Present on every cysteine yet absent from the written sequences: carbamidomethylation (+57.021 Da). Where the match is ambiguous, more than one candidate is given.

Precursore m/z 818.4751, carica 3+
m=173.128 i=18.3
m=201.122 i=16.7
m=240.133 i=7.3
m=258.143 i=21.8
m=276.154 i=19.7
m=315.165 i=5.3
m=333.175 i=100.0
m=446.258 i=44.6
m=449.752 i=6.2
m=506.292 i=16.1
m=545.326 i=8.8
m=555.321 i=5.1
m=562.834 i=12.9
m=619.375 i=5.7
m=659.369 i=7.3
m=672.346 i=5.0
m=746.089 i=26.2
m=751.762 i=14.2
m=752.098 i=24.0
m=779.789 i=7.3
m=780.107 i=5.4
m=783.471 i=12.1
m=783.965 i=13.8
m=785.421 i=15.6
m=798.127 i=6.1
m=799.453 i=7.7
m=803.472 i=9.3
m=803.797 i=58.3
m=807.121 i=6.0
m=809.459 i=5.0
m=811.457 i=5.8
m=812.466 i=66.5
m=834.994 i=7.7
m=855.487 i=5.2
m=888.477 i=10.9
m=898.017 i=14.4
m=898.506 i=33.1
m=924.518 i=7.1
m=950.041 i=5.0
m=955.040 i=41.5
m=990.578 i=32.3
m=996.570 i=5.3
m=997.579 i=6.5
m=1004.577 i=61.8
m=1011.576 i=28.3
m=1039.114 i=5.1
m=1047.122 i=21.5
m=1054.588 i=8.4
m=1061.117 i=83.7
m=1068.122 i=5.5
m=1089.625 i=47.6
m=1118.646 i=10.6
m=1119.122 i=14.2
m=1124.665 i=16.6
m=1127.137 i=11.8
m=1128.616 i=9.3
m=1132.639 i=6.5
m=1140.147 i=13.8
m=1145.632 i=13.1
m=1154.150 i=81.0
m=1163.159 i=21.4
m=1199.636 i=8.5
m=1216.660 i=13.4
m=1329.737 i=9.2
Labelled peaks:
m/z 173.13: a2
m/z 201.12: b2
m/z 258.14: y2-H2O
m/z 276.15: y2
m/z 315.17: y3-H2O
m/z 333.18: y3
m/z 446.26: y4
m/z 449.75: b8++
m/z 506.29: b9++
m/z 545.33: y5
m/z 555.32: b5
m/z 562.83: b10++
m/z 619.38: b11++
m/z 659.37: y6
m/z 751.76: y20+++
m/z 752.10: y20+++ M+1
m/z 783.47: b14++
m/z 783.97: b14++ M+1
m/z 785.42: b7
m/z 812.47: prec-H2O+++
m/z 834.99: y15++
m/z 888.48: y8
m/z 898.02: b16++
m/z 898.51: b8
m/z 950.04: y17++
m/z 955.04: b17++
m/z 1004.58: b18++
m/z 1011.58: b9
m/z 1061.12: b19++
m/z 1089.63: b20++
m/z 1124.67: b10
m/z 1127.14: y20++
m/z 1145.63: y10
m/z 1154.15: b21++
m/z 1199.64: y11-NH3
m/z 1216.66: y11
m/z 1329.74: y12
Candidate sequences:
1. VTPTRTEIIILATRTQNVLGEK - 99%
Mass error: +0.9 ppm
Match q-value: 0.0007
Taxon: Mus musculus
Precursor neutral mass: 2452.403 Da

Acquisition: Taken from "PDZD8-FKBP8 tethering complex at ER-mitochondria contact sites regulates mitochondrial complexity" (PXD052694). The sample was prepared from Mus musculus. Conditions of this sample: strain: Neuro2a; material: cells; genotype: Pdzd8-V5-TurboID knock-in; treatment: biotin; dose: 50 µM; time: 30 min; medium: DMEM complete; extract: streptavidin-enriched biotinylated peptides. The proteins had been digested by trypsin. Spectra were acquired on Q Exactive.